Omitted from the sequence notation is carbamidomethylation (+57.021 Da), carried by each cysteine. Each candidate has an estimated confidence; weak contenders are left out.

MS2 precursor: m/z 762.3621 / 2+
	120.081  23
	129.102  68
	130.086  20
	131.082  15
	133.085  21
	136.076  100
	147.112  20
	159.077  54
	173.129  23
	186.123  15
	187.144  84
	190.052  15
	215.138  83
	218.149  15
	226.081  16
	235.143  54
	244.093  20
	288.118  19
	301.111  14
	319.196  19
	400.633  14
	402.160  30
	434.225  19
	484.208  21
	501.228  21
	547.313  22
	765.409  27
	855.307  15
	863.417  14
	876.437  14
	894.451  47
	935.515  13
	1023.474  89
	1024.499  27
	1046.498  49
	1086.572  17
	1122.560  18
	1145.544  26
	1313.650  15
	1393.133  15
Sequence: TGENVEEAFLDTAK [firm]
Calculated monoisotopic mass: 1522.7151 Da
Bonds covered: 11 of 13
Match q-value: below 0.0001
Source protein: Ras-related protein Rab-14 (TRIADDRAFT_49865, B3RN97)
Protein positions: 158-171
Measured neutral mass: 1522.710 Da
Fragment annotation:
| m/z | ion |
|---|---|
| 120.081 | imm(F) |
| 129.102 | y1-H2O+ |
| 130.086 | y1-NH3+ |
| 131.082 | a2+ |
| 147.112 | y1+ |
| 159.077 | b2+ |
| 218.149 | y2+ |
| 288.118 | b3+ |
| 301.111 | GEN internal |
| 319.196 | y3+ |
| 402.160 | b4+ |
| 434.225 | y4+ |
| 484.208 | b5-NH3+ |
| 501.228 | b5+ |
| 547.313 | y5+ |
| 765.409 | y7+ |
| 876.437 | y8-H2O+ |
| 894.451 | y8+ |
| 1122.560 | y10+ |

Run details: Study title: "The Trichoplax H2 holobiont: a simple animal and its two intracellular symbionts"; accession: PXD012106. Species: Trichoplax sp. H2. Sample details: material: whole animals. The peptides come from proteins digested with trypsin. These are HCD spectra acquired on Q Exactive.